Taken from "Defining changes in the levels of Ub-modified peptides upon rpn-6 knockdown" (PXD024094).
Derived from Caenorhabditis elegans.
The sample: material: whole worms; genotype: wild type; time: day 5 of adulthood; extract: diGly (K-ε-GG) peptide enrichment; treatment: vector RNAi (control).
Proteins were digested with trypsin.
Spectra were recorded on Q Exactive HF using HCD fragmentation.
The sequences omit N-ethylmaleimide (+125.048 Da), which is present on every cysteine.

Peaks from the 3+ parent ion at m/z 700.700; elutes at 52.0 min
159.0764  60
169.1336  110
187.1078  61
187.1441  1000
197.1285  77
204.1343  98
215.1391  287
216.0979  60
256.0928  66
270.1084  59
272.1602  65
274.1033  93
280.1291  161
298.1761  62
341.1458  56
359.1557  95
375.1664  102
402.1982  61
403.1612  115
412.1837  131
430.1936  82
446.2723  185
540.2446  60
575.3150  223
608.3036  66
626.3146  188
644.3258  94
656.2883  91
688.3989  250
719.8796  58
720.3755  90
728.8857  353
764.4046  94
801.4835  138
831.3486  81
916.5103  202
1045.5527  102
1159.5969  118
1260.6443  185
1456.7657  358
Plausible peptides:
#1 TLGTEAAPVTNEDLLEK[GG]GK (99%)
Mods: a diglycine remnant of ubiquitin on K17; Calculated monoisotopic mass: 2099.0746 Da; Share of listed intensity explained: 79%; Protein match: Calponin homology domain-containing protein (chdp-1, P91027); Protein's organism: Caenorhabditis elegans; Measured neutral mass: 2099.078 Da; Residues the ladder does not order: T1-L2, T4-A6, P8-V9, G18-K19
Explained peaks: internal GT = 159.08, y2-NH3+ = 187.11, a2+ = 187.14, b2-H2O+ = 197.13, y2+ = 204.13, b2+ = 215.14, internal TN = 216.10, b3+ = 272.16, internal PVT = 298.18, internal GTEA = 359.16, y3+ = 446.27, y4+ = 575.32, b7-H2O+ = 626.31, b7+ = 644.33, internal PVTNED = 656.29, y5+ = 688.40, y12-H2O++ = 719.88, y12-NH3++ = 720.38, y12++ = 728.89, y13++ = 764.40, y6+ = 801.48, y7+ = 916.51, y8+ = 1045.55, y9+ = 1159.60, y10+ = 1260.64, y12+ = 1456.77